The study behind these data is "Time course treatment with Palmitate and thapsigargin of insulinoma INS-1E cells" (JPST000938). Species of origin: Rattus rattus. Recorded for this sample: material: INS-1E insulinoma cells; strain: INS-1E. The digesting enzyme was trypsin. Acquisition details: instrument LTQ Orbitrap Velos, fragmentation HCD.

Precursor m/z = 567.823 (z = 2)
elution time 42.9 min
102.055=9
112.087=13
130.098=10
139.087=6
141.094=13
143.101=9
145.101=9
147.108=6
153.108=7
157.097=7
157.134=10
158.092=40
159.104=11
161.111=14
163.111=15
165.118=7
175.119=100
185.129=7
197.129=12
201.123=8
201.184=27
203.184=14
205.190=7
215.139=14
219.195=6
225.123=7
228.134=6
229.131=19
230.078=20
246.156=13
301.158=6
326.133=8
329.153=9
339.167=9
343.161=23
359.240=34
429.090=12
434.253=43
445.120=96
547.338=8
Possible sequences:
#1 [iTRAQ8plex]-ELNDLAR [probable]
#2 [iTRAQ8plex]-EEVNIAR [unlikely]
Another sequence also explains some of the peaks.
Mods: an iTRAQ 8-plex tag on the N-terminus
Molecular formula: C41[13C]7H83N14[15N]O16
Calculated mass: 1133.6347 Da
Explained intensity: 43%
Cleavages seen: 5 of 6
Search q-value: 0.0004
Protein match: Ubiquitin-conjugating enzyme E2 D2 (Ube2d2, P62839)
Observed mass: 1133.631 Da
Annotation (top candidate):
  102.06 imm E
  112.09 imm R-NH3
  158.09 y1-NH3
  175.12 y1
  229.13 y2-NH3
  246.16 y2
  343.16 internal-LND
  359.24 y3
  434.25 b1
  547.34 b2